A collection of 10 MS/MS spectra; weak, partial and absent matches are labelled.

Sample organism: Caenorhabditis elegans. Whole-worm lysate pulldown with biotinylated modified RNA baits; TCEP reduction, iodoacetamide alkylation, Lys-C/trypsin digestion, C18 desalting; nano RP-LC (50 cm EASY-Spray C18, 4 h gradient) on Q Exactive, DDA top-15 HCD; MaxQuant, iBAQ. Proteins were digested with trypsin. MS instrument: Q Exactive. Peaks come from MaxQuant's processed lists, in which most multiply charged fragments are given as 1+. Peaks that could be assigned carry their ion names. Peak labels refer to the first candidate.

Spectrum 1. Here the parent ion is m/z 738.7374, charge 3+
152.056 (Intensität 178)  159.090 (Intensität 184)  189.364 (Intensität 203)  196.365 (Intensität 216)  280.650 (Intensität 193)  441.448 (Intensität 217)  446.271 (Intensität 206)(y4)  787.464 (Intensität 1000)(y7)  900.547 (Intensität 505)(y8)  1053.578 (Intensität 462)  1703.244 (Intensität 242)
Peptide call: QVLDEAQTTTNILIIDTVAR, tentative, 60%
Precursor neutral mass: 2213.190 Da

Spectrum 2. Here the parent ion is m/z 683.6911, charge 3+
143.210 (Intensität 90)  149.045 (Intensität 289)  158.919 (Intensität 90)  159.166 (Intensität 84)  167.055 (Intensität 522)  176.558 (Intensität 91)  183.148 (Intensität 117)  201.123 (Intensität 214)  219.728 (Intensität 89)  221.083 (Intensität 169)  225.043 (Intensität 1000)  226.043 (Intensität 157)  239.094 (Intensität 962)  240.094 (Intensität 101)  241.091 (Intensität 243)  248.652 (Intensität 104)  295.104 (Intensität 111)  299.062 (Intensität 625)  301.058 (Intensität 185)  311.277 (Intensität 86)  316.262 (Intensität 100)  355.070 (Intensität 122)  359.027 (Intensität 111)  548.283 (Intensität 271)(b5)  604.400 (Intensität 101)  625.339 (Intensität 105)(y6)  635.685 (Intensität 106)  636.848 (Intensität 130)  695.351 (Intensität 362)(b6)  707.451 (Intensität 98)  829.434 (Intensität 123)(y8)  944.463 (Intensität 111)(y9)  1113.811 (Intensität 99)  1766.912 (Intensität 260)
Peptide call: [Gln->pyro-Glu]-QVHSLFPLSLDFGGGVQHK, fairly confident, 90%
Molecular formula: C95H141N25O26
Theoretical neutral mass: 2048.0480 Da
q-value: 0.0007
Precursor neutral mass: 2048.051 Da

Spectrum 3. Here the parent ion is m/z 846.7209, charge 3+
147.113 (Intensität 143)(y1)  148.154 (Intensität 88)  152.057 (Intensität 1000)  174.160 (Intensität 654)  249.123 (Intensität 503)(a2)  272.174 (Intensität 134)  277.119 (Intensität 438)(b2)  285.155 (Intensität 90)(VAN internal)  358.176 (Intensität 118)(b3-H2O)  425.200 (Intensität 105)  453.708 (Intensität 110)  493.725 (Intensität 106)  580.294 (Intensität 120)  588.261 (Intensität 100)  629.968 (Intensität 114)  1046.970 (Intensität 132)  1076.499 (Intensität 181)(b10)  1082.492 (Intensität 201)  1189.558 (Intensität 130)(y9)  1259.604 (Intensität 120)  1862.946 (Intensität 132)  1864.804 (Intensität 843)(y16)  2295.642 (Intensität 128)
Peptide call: EFVANLGDETASDIEEEQEREK, tentative, 60%
Precursor neutral mass: 2537.141 Da

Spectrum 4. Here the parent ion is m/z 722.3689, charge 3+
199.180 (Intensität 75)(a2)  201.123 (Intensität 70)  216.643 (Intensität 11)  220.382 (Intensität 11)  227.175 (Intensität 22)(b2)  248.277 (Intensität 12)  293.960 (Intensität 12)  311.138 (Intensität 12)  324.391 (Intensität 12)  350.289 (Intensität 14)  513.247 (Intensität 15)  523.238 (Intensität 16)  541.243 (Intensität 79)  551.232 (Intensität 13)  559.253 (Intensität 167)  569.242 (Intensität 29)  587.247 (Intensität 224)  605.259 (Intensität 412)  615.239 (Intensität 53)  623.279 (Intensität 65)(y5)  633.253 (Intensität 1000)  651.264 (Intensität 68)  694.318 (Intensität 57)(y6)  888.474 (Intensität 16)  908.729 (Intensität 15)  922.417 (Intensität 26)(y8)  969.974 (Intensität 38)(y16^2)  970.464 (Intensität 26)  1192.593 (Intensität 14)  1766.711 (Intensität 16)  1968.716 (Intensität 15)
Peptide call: LIFDRLENLEDIAEMSTR, tentative, 60%
Precursor neutral mass: 2164.085 Da

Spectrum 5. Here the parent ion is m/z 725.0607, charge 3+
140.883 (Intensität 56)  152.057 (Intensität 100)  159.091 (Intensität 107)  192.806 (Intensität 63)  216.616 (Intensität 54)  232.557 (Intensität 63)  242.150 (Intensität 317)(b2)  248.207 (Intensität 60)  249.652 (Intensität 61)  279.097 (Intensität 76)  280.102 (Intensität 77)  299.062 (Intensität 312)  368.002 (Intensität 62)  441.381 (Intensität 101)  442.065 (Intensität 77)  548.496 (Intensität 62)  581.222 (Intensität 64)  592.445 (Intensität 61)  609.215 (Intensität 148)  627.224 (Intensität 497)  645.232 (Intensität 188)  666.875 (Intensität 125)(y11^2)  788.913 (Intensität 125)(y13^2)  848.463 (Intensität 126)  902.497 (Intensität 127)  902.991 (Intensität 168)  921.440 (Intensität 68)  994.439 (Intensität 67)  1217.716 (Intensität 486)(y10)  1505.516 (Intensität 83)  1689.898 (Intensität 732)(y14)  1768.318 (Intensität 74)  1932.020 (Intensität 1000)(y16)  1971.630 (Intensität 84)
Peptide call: IQEILEDDFFVPVIPSRR, fairly confident, 90%
Molecular formula: C100H157N25O29
Theoretical neutral mass: 2172.1579 Da
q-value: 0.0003
Precursor neutral mass: 2172.160 Da

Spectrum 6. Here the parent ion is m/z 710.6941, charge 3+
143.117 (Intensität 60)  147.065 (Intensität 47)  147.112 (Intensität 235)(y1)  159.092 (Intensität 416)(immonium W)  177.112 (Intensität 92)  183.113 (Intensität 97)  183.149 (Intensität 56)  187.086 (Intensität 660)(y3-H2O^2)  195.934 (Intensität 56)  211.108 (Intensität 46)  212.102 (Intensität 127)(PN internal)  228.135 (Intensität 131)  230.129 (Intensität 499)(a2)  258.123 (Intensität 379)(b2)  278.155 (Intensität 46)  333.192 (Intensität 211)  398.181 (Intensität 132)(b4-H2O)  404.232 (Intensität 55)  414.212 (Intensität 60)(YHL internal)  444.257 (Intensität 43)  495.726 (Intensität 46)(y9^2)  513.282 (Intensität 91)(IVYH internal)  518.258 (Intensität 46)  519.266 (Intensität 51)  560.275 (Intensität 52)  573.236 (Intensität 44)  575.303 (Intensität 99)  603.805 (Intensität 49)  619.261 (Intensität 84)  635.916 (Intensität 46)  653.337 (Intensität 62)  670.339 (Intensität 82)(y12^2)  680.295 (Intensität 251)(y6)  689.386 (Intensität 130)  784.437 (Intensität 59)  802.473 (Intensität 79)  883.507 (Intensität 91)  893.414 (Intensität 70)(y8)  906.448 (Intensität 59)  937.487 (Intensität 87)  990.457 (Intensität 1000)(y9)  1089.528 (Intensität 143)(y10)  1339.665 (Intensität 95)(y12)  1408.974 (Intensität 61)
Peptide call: AWSAIVYHLVPNVGTMEDK, fairly confident, 90%
Molecular formula: C97H148N24O28S
Theoretical neutral mass: 2129.0616 Da
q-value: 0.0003
Precursor neutral mass: 2129.060 Da

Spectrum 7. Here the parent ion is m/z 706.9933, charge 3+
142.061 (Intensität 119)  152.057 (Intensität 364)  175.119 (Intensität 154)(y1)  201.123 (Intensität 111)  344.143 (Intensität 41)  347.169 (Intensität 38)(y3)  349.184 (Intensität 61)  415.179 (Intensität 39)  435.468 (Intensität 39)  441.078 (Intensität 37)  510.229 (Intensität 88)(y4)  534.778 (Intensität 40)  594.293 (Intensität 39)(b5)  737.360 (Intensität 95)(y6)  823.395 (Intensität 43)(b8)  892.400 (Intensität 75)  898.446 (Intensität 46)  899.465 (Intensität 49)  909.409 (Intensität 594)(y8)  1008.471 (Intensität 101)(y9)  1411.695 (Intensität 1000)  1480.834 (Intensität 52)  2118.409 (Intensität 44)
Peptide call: LNHQTTAGC[Carbamidomethyl]QVGDQVYGDR, fairly confident, 90%
Molecular formula: C86H135N29O32S
Theoretical neutral mass: 2117.9549 Da
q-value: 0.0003
Precursor neutral mass: 2117.958 Da

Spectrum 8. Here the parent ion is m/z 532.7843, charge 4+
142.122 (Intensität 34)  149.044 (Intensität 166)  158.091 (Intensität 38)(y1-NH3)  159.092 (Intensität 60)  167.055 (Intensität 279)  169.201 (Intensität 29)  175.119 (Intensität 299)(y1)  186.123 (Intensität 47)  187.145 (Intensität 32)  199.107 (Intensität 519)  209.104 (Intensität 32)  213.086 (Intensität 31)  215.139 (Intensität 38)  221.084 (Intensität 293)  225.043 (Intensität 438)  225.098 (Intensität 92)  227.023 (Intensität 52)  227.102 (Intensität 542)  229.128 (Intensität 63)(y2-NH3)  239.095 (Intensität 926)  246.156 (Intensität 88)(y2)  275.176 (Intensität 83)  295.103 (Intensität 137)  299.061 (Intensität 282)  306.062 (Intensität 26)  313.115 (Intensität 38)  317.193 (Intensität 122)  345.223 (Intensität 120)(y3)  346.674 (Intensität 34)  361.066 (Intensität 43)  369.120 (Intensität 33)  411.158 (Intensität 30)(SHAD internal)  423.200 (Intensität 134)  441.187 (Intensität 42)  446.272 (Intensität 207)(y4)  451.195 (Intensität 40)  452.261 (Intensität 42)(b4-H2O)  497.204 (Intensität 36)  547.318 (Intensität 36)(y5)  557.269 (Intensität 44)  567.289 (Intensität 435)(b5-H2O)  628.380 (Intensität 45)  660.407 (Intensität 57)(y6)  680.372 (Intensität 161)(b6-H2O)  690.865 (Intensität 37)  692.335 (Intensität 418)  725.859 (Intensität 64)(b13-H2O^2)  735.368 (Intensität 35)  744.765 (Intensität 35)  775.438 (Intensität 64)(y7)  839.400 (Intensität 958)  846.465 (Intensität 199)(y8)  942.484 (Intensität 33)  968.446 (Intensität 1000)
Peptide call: EALRDLFNVSHADITTVAR, fairly confident, 90%
Molecular formula: C92H150N28O30
Theoretical neutral mass: 2127.1073 Da
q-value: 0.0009
Precursor neutral mass: 2127.108 Da

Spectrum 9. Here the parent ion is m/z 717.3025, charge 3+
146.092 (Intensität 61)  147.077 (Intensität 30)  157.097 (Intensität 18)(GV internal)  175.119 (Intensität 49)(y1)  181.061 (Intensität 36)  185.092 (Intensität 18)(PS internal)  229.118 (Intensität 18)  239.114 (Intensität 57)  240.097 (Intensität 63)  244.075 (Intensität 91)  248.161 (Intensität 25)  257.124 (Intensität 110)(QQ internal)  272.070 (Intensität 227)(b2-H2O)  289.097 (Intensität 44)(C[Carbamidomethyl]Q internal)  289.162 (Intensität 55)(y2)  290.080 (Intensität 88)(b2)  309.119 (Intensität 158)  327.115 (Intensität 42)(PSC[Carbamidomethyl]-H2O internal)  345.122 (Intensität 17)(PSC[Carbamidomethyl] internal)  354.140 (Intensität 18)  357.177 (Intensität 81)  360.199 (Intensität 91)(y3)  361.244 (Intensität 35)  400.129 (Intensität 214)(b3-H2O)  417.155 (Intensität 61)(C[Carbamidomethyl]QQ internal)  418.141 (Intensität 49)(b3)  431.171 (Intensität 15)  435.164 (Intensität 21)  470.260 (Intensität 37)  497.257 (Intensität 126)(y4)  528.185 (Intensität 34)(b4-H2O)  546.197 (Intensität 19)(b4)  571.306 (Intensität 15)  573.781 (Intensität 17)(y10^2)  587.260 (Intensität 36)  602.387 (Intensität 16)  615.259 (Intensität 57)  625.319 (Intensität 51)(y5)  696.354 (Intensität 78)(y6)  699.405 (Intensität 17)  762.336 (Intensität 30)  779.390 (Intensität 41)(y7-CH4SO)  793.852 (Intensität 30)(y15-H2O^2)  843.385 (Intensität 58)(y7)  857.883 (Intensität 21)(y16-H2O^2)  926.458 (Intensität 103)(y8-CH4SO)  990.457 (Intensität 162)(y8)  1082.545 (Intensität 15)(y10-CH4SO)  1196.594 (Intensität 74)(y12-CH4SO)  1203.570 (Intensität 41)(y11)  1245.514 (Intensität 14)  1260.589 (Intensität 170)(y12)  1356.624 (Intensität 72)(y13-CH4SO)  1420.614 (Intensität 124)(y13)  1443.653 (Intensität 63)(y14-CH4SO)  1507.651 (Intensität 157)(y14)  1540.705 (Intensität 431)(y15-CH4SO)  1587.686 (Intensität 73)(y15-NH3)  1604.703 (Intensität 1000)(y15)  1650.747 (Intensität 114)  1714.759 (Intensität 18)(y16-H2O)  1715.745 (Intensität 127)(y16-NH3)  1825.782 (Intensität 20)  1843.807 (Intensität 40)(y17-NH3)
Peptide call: EC[Carbamidomethyl]QQPSC[Carbamidomethyl]GGGVFM[Oxidation]AQHANR, confident, 99%
Molecular formula: C85H132N30O30S3
Theoretical neutral mass: 2148.8888 Da
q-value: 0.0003
Precursor neutral mass: 2148.886 Da

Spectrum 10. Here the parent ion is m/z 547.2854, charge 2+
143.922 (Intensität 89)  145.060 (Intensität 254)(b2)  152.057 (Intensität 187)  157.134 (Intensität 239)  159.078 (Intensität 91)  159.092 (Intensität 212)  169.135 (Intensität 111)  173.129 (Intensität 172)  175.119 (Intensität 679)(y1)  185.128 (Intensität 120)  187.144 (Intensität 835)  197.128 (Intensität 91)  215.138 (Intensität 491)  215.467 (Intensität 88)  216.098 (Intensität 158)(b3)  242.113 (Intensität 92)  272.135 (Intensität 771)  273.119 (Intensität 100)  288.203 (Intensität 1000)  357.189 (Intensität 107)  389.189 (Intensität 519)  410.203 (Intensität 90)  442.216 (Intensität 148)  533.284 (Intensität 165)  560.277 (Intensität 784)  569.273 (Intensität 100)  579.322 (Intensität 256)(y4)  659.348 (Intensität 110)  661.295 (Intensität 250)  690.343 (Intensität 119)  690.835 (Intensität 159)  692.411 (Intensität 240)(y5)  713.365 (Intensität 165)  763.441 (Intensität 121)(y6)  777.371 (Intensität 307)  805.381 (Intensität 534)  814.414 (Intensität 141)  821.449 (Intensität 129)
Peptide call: SGADALQLYR, confident, 99%
Molecular formula: C47H76N14O16
Theoretical neutral mass: 1092.5564 Da
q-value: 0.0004
Precursor neutral mass: 1092.556 Da